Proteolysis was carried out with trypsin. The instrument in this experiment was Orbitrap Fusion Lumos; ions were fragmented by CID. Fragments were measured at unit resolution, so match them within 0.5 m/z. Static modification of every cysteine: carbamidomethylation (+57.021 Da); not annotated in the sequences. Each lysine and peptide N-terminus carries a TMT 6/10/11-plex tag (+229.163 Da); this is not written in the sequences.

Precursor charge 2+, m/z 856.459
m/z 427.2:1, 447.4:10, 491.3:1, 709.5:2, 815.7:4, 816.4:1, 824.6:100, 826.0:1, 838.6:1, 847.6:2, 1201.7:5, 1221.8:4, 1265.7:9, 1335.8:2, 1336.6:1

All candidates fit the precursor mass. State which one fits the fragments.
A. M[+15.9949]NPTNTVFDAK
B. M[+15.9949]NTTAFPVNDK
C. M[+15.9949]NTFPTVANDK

Chosen: A (M[+15.9949]NPTNTVFDAK). Looking at matched b and y ions, we get 6 for A, 4 for B and 4 for C.

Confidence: 0.99
Peak labels:
y2: 447.4
y4: 709.5
prec-H2O²⁺: 847.6
y9: 1221.8
b9: 1265.7
y10: 1335.8